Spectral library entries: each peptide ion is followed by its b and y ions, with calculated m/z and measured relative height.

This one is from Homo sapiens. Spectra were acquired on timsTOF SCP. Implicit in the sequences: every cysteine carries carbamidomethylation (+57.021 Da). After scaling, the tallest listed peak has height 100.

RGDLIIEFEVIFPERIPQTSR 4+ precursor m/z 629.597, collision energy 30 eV
542.299	100	y9++
555.325	48	b5+
615.833	54	y10++
668.409	41	b6+
672.375	54	y11++
721.909	60	y12++
944.520	31	b8+

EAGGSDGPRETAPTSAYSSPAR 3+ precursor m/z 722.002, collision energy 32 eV
402.162	39	b5+
430.241	36	y4+
517.273	75	y5+
518.757	93	y10++
574.210	65	b7+
663.800	85	b14++
680.336	7	y6+
707.316	72	b15++
751.373	32	y7+
795.897	57	y15++
824.366	41	b17++
838.405	38	y8+
881.921	100	y17++
1107.543	18	y11+

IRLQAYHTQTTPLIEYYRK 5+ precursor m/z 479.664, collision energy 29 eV
270.192	29	b2+
291.690	13	b5++
383.277	76	b3+
436.237	57	y6++
441.751	55	b7++
466.277	48	y3+
492.275	64	b8++
492.779	45	y7++
511.335	26	b4+
541.306	79	y8++
556.304	100	b9++
582.372	4	b5+
606.828	57	b10++
629.341	48	y4+
657.352	42	b11++
706.383	42	y11++
745.436	70	b6+
758.383	57	y5+
871.467	38	y6+
882.494	20	b7+
883.483	26	b15++
984.551	34	y7+